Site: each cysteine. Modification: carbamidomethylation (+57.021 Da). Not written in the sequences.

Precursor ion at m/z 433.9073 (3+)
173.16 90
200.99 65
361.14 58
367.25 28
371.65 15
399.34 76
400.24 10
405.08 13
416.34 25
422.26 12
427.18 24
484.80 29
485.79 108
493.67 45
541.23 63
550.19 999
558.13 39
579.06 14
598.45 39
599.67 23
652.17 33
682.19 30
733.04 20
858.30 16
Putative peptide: TVIQHYPTVNK - almost certain, 99%
Modifications: none
Explained intensity: 74%
Protein: 3'-5' exoribonuclease (C8U37_10135, A0A2T5IQV4)
Residues: 173-183
Measured neutral mass: 1298.700 Da
Order taken from the database: T1-V2, P7-K11
Fragment annotation: 173.16 a2, 200.99 b2, 361.14 y6^2, 367.25 y9^3, 484.80 y8-H2O^2, 493.67 y8^2, 550.19 y9^2, 558.13 y5, 579.06 b5, 858.30 y7

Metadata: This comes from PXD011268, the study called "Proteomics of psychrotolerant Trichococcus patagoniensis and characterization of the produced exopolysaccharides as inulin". Sample species: Trichococcus patagoniensis. The protein sample was treated with trypsin for digestion. Acquired on LTQ Orbitrap with CID. Expect fragment mass errors of up to 0.5 m/z.